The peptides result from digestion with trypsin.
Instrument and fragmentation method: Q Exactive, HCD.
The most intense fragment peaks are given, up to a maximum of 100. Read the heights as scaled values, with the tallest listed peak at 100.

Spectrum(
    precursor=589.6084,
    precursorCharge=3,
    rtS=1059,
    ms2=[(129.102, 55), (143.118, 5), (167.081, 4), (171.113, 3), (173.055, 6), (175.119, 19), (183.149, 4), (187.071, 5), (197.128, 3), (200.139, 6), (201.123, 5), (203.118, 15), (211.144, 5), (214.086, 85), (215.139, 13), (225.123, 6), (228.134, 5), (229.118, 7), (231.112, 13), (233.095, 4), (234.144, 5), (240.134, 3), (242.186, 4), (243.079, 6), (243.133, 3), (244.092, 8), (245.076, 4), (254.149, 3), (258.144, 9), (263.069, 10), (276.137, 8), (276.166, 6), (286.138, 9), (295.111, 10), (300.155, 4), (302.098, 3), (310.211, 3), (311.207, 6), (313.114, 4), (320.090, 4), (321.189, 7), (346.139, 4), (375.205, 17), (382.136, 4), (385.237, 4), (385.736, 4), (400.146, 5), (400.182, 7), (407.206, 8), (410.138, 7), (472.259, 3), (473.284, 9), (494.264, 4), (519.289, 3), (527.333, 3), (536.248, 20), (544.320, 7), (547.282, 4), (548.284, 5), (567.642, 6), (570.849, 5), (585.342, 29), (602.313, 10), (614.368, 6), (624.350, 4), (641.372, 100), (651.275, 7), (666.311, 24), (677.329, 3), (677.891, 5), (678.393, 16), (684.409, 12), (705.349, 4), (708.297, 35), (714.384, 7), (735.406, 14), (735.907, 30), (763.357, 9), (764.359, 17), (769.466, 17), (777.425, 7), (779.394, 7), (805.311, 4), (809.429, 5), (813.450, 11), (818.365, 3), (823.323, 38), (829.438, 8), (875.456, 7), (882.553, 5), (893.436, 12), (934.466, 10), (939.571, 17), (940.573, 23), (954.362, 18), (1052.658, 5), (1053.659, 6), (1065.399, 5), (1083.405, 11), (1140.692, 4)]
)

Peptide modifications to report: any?
Yes, it is modified: oxidation on M1.

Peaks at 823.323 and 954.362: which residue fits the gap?
The step is 131.039; methionine (M) has residue mass 131.040 and matches it.

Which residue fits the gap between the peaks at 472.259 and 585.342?
For a gap of 113.083, the match is leucine or isoleucine (L/I), with residue mass 113.084.

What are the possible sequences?
M[+15.9949]KVPLVEMDGDEMTR - 0.99

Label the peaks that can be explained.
[(175.119, "y1"), (276.166, "y2"), (407.206, "y3"), (536.248, "y4"), (651.275, "y5"), (708.297, "y6"), (823.323, "y7"), (954.362, "y8"), (1083.405, "y9"), (276.137, "b2"), (375.205, "b3"), (472.259, "b4"), (585.342, "b5"), (684.409, "b6"), (813.450, "b7"), (346.139, "y6-NH3 2+"), (805.311, "y7-H2O"), (1065.399, "y9-H2O"), (311.207, "b3-CH4SO"), (302.098, "internal-GDE"), (310.211, "internal-VPL")]
Probably co-isolated: FM[+15.9949]DAGSSLGLKPAGLGAR, 3+, precursor 588.64. Ions: b2 295.111, b3 410.138, y5 473.284, y6 544.320, y7 641.372, y8 769.466, y9 882.553, y10 939.571, y11 1052.658